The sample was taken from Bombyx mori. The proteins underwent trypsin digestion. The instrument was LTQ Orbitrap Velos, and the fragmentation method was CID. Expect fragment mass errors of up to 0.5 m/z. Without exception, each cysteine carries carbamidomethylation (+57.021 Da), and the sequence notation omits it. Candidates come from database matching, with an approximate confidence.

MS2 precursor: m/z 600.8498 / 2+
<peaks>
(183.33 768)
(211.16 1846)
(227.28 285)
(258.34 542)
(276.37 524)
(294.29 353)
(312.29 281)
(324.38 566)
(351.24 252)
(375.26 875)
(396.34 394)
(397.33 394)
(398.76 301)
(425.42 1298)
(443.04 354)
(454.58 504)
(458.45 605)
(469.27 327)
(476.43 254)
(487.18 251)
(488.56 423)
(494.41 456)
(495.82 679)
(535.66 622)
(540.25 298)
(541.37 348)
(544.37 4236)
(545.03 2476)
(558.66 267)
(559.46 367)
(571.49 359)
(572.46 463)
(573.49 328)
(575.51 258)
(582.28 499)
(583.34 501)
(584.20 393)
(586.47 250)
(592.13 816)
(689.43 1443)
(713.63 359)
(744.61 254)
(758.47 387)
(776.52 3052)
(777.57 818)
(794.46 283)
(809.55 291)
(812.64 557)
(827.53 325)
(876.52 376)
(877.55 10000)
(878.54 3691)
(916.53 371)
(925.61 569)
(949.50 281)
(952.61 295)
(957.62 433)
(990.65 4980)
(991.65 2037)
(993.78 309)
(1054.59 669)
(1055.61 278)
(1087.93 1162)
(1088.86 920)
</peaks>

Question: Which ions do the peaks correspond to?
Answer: 276.37 is y2+, 375.26 is y3+, 488.56 is y4+, 575.51 is y5+, 689.43 is y6+, 776.52 is y7+, 877.55 is y8+, 990.65 is y9+, 1087.93 is y10+, 544.37 is y10++, 211.16 is b2+, 324.38 is b3+, 425.42 is b4+, 713.63 is b7+, 925.61 is b9+, 1054.59 is b10+, 758.47 is y7-H2O+, 494.41 is b5-H2O+, 809.55 is b8-NH3+, 183.33 is a2+, 592.13 is p-H2O++, 777.57 is y7+ iso1, 878.54 is y8+ iso1, 991.65 is y9+ iso1, 1055.61 is b10+ iso1, 1088.86 is y10+ iso1

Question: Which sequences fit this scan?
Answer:
- IPITSNSIVEK, probability 0.99